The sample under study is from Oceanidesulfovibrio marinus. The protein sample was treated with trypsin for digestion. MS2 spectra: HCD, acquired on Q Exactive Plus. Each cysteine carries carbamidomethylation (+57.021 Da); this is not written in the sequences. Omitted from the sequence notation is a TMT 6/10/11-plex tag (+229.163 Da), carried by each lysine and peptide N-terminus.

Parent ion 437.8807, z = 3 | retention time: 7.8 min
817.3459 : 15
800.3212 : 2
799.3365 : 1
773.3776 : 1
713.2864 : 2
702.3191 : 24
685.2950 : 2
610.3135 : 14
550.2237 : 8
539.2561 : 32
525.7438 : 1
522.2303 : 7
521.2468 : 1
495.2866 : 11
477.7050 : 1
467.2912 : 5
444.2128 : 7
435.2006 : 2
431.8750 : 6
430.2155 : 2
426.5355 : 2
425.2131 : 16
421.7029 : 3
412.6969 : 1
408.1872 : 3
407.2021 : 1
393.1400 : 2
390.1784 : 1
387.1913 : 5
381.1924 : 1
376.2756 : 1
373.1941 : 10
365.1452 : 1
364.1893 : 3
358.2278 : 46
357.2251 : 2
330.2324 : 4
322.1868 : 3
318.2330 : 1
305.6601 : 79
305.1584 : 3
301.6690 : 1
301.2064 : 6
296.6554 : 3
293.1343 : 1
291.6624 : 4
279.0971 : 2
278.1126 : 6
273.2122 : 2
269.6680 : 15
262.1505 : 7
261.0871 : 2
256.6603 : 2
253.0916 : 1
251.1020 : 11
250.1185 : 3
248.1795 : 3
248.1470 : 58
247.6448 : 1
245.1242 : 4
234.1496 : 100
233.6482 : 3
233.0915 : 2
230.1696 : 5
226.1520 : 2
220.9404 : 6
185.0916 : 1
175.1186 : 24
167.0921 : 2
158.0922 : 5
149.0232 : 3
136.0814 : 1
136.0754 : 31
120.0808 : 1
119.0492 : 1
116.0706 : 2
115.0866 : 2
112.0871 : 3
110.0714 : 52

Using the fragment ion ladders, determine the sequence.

A precursor at m/z 437.8807 with charge 3+ means a neutral mass of 1310.620 Da.

Reading from the C-terminal end, the y series starts at water plus a proton (19.018):
y1 175.1186: +156.1008 = R
y2 262.1505: +87.0319 = S
y3 425.2131: +163.0626 = Y
y4 539.2561: +114.0430 = N
y5 702.3191: +163.0630 = Y
y6 817.3459: +115.0268 = D
How far from the last y ion to MH+? 494.28 = possibly H + Q, after taking off the terminal +229.16 (order not shown)

Series: b; read from: N-terminus; start: a proton (1.007):
b1 301.2064: +300.1991 = A with the terminal +229.16
b2 358.2278: +57.0214 = G
b3 495.2866: +137.0588 = H
b4 610.3135: +115.0269 = D
b5 773.3776: +163.0641 = Y

The matching peptide is AGHDYNYSR; 1310.621 Da is its calculated mass.

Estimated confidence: 99%
Peak labels:
mz,ion
175.1186,y1
262.1505,y2
425.2131,y3
539.2561,y4
702.3191,y5
817.3459,y6
477.7050,y7^2
301.2064,b1
358.2278,b2
495.2866,b3
248.1470,b3^2
610.3135,b4
305.6601,b4^2
773.3776,b5
387.1913,b5^2
444.2128,b6^2
525.7438,b7^2
158.0922,y1-NH3
245.1242,y2-NH3
407.2021,y3-H2O
408.1872,y3-NH3
521.2468,y4-H2O
522.2303,y4-NH3
685.2950,y5-NH3
799.3365,y6-H2O
800.3212,y6-NH3
296.6554,b4-H2O^2
273.2122,a1
330.2324,a2
467.2912,a3
431.8750,p-H2O^3
233.0915,int(YS-H2O)
250.1185,int(YN-CO)
251.1020,int(YS)
253.0916,int(HD)
278.1126,int(YN)
279.0971,int(DY)
365.1452,int(NYS)
393.1400,int(DYN)
110.0714,immonium H
112.0871,immonium R-NH3
136.0754,immonium Y
230.1696,whole tag